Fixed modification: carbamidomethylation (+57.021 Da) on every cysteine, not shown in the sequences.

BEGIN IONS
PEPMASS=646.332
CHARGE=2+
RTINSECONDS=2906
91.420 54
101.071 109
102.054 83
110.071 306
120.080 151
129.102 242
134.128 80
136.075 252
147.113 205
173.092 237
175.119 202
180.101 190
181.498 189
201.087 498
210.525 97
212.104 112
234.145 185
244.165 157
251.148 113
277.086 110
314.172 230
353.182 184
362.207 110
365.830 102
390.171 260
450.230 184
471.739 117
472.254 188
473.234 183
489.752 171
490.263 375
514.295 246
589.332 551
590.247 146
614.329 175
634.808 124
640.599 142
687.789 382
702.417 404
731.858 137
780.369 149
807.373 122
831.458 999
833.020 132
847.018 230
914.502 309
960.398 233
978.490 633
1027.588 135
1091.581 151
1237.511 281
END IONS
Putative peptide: AEIM(+15.99)EIVQQSK
ID confidence: 99%
Modifications: oxidation on M4; Molecular formula: C54H94N14O20S; Monoisotopic mass: 1290.6490 Da; Cleavages seen: 9 of 10; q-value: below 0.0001; Source protein: Myosin-A (O00934); Protein positions: 609-619; Order not fixed by the main ion series: A1-E2
Explained peaks:
101.07: immonium Q
102.05: immonium E
129.10: y1-H2O+
147.11: y1+
173.09: a2+
201.09: b2+
234.15: y2+
277.09: internal M(+15.99)E
314.17: b3+
362.21: y3+
390.17: internal EIM(+15.99)
472.25: y4-H2O+
473.23: y4-NH3+
489.75: y8++
490.26: y4+
589.33: y5+
590.25: b5+
614.33: p-CH4SO++
702.42: y6+
831.46: y7+
914.50: y8-CH4SO+
978.49: y8+
1091.58: y9+

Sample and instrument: Taxon: Toxoplasma gondii ME49. Conditions of this sample: strain: ME49; extract: in-gel tryptic digest. Protein digestion was performed with trypsin. The experiment used Orbitrap Eclipse as its mass spectrometer.